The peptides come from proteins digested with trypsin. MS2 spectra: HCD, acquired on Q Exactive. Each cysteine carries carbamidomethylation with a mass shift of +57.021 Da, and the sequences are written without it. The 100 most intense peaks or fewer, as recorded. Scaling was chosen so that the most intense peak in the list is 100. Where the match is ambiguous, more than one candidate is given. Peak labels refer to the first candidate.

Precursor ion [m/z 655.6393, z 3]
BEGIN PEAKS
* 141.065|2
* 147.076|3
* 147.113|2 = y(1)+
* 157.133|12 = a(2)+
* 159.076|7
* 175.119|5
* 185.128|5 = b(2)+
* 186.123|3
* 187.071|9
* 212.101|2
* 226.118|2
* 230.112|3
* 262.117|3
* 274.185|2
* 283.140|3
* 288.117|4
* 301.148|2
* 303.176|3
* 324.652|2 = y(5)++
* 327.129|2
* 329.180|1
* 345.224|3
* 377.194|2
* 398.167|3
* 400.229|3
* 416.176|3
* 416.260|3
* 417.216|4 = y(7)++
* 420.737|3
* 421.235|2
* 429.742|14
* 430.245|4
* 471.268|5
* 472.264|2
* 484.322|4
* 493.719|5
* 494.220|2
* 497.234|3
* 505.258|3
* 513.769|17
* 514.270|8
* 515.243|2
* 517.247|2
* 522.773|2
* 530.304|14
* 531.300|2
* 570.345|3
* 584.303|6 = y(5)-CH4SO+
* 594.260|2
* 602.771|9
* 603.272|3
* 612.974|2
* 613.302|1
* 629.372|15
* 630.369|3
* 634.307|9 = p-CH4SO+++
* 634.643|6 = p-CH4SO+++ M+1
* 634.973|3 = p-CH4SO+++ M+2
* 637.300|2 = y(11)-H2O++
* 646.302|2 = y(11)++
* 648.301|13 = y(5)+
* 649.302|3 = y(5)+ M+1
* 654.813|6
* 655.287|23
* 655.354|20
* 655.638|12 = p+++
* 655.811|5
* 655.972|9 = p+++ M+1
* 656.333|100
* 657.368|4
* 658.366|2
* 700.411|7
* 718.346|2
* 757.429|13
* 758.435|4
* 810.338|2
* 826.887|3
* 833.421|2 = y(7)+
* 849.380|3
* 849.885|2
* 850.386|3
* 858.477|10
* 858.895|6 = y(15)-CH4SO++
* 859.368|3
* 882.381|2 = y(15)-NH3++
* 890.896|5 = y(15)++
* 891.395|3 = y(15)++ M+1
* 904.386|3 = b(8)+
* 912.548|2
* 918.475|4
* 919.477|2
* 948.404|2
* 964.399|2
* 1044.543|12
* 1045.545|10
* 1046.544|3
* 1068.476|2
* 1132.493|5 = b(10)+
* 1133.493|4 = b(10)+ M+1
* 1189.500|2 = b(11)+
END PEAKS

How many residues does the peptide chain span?
17 residues long.

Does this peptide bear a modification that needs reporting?
Modified: yes (oxidation on M4 and oxidation on M16).

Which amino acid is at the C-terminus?
Lysine, written K.

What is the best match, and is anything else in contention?
AIEM(ox)GRDDLDGKPEQM(ox)K
Conf.: 0.99

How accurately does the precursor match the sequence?
The error is -0.9 ppm, given a calculated m/z of 655.6399.

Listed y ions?
y1, y5, y7, y11 and y15.

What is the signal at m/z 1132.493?
At m/z 1132.493: b(10)+, corresponding to the first 10 residues (AIEMGRDDLD), charge 1+.